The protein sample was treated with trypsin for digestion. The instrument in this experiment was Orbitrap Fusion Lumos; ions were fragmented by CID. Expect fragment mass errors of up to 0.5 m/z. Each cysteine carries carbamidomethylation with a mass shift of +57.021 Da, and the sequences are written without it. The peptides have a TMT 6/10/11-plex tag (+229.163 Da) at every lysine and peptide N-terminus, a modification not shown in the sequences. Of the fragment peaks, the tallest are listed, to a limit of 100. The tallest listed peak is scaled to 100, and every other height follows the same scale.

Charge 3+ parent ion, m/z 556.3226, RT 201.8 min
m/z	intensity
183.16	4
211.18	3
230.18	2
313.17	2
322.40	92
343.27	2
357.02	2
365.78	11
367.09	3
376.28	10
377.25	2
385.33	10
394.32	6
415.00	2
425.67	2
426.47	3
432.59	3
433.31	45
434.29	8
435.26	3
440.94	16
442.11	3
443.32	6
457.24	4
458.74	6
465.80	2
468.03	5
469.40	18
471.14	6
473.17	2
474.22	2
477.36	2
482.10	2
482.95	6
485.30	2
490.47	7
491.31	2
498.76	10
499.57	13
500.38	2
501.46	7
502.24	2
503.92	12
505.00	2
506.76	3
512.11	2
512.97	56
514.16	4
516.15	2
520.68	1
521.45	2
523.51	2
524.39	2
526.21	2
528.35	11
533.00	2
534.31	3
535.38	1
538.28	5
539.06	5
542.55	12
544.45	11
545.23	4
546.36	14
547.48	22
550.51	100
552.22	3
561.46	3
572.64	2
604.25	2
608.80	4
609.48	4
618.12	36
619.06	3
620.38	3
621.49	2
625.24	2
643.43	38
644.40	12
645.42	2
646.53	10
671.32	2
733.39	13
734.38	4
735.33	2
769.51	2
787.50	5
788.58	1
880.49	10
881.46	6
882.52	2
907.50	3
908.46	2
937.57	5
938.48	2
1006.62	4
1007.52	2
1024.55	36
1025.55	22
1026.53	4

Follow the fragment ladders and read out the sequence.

Converting the precursor at m/z 556.3226 (3+) to neutral mass gives 1665.946 Da.

y series, reading in from the C-terminus, initial value water plus a proton (19.018):
y1 376.28: +357.26 = K(+229.16)
y2 433.31: +57.03 = G
y3 546.36: +113.05 = L/I
y4 643.43: +97.07 = P
y6 787.50: +144.07 = a gap, perhaps G + S
Intact peptide (MH+) less the final y ion: 879.45 = an unread stretch

With a proton (1.007) as the starting point, the b ladder from the N-terminus reads:
b(n) 620.38: +619.37 = an unread stretch
b(n) 733.39: +113.01 = L/I
b(n) 880.49: +147.10 = F
b(n) 937.57: +57.08 = G
b(n) 1024.55: +86.98 = S

So far the sequence reads {619.37}LFGSPLGK, with masses in place of the unread parts. L = Leu or Ile.

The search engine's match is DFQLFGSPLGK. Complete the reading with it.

619.37 Da is [TMT6plex]-DFQ, whose residues add up to 619.317.
The peptide's calculated mass is 1665.950 Da.

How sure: 99%
Identified fragments: {"p-18^3": 550.51, "y4^2": 322.40, "b7^2": 512.97, "y2": 433.31, "y4": 643.43, "b7": 1024.55, "b9^2": 618.12, "b7 13C": 1025.55, "b6^2": 469.40, "b5^2": 440.94, "y3": 546.36, "b4": 733.39, "b7-18^2": 503.92, "y4 13C": 644.40, "y5^2": 365.78, "y3-18": 528.35, "b5": 880.49, "b10^2": 646.53, "y1": 376.28, "y6-18^2": 385.33, "y2 13C": 434.29, "y6^2": 394.32, "b5 13C": 881.46, "y6": 787.50, "b6": 937.57, "b4 13C": 734.38, "b3": 620.38, "y8^2": 524.39, "b2-18": 474.22, "y6-18": 769.51, "b6 13C": 938.48, "y1 13C": 377.25, "y6 13C": 788.58}